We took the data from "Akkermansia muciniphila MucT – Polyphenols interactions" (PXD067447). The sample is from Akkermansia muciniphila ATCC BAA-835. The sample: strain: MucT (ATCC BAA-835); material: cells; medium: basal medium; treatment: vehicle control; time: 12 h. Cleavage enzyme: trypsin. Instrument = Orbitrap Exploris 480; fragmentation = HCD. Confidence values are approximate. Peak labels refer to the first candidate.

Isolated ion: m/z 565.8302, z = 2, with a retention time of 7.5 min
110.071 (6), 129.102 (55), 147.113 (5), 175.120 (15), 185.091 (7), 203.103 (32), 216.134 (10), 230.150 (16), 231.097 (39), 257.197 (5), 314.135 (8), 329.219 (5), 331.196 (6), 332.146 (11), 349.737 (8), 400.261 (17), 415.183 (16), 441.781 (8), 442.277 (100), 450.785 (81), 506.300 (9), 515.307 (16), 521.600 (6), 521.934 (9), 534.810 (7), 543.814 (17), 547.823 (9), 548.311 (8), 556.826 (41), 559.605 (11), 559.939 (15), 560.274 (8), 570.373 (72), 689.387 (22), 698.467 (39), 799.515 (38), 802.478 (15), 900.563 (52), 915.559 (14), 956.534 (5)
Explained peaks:
175.120 → y1
203.103 → a2
230.150 → int. TK
231.097 → b2
257.197 → int. KK
314.135 → b3-H2O
331.196 → int. TTK
332.146 → b3
349.737 → y6²⁺
400.261 → y7²⁺
415.183 → b4-H2O
441.781 → y8-H2O²⁺
442.277 → y4
450.785 → y8²⁺
506.300 → y9-H2O²⁺
515.307 → y9²⁺
556.826 → p-H2O²⁺
570.373 → y5
689.387 → b6
698.467 → y6
799.515 → y7
900.563 → y8
956.534 → b9
Proposed sequence: TETTKKPGLR (0.99)
Elemental formula: C48H87N15O16 | Calculated monoisotopic mass: 1129.6455 Da | Precursor mass error: +0.3 ppm | Share of listed intensity explained: 76% | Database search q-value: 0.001 | Protein: Small ribosomal subunit protein uS17 (rpsQ, B2UMT0) | Precursor neutral mass: 1129.646 Da | Stretches of unproven order: P7-L9